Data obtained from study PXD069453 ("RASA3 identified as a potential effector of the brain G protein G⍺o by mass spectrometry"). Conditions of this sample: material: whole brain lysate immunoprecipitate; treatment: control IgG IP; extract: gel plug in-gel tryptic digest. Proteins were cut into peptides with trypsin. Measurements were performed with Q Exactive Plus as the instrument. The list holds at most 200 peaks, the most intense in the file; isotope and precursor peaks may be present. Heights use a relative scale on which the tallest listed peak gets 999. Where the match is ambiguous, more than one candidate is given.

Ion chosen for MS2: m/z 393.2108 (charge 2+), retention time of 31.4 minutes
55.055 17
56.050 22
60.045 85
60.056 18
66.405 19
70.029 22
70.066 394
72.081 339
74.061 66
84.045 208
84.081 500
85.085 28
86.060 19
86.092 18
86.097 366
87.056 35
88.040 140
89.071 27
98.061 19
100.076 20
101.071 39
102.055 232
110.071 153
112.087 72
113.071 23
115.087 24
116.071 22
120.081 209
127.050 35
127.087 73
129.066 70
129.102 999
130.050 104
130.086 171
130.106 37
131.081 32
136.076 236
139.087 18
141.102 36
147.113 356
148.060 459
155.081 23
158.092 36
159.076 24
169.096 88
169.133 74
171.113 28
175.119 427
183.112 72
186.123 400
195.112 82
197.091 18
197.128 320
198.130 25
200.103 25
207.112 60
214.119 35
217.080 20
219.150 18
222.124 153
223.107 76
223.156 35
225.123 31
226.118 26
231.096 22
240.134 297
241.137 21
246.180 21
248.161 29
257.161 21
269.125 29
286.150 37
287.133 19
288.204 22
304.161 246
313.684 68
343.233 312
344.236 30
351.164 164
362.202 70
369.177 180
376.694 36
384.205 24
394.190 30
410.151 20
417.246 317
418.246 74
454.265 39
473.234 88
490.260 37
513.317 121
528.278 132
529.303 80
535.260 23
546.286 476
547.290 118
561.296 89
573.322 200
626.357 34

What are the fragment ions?
imm. T at 74.061; a1 at 84.045; imm. K-NH3 at 84.081; imm. K-NH3 M+1 at 85.085; imm. L/I at 86.097; imm. N at 87.056; imm. Q at 101.071; y1-H2O at 129.102; y1-NH3 at 130.086; y1-H2O M+1 at 130.106; y1 at 147.113; a2 at 197.128; a2 M+1 at 198.130; b2-H2O at 207.112; b2 at 225.123; y2 at 248.161; y3 at 362.202; parent-H2O++ at 384.205; y4-NH3 at 473.234; y4 at 490.260; y5 at 561.296

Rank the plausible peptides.
  (pyro)-QIAQNTK | high

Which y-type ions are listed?
y1, y2, y3, y4 and y5.